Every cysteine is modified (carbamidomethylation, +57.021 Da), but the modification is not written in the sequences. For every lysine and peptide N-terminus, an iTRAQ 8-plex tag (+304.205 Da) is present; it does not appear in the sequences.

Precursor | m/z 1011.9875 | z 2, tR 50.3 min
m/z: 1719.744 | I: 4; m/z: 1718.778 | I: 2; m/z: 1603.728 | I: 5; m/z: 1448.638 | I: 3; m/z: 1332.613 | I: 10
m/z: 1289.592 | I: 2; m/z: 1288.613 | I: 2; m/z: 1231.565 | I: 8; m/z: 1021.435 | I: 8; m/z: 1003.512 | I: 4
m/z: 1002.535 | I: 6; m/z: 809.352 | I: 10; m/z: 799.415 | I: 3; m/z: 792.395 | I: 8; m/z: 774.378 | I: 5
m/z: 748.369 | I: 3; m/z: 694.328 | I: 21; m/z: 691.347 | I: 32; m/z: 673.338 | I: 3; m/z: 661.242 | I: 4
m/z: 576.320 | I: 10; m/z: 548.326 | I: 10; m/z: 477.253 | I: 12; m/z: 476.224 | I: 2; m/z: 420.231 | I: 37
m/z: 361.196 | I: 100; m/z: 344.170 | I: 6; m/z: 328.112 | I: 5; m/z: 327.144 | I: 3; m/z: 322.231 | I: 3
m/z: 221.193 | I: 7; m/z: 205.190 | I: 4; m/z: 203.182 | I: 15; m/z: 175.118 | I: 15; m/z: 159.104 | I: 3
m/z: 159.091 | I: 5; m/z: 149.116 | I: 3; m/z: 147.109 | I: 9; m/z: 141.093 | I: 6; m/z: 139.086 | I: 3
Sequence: DGVDTPLPDDAFDWR
Confidence: 99%
Mods: only the fixed ones; Formula: C83[13C]7H131N22[15N]O30; Mass error: -1.6 ppm; Source protein: Putative peroxisomal N(1)-acetyl-spermine/spermidine oxidase-like isoform X1 (C7M84_021663, A0A423U8D3); Species: Penaeus vannamei; Peptide ends: one end was not made by the enzyme; Order not shown by the fragments: P6-L7, P8-D9, A11-F12
Interpreted peaks: 175.118 y1; 361.196 y2; 476.224 y3; 694.328 y5; 809.352 y6; 1021.435 y8; 1231.565 y10; 1332.613 y11; 1603.728 y14; 420.231 b1; 477.253 b2; 576.320 b3; 691.347 b4; 792.395 b5; 1002.535 b7; 344.170 y2-NH3; 673.338 b4-H2O; 774.378 b5-H2O; 548.326 a3; 328.112 internal PDD; 661.242 internal PDDAFD; 159.091 immonium W

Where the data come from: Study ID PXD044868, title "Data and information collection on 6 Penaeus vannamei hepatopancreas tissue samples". Sample organism: Penaeus vannamei. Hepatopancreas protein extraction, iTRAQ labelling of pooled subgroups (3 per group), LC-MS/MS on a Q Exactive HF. Sample conditions: material: hepatopancreas; treatment: white spot syndrome virus infection; time: 12 h post infection. Enzyme: trypsin. Measured on Q Exactive HF.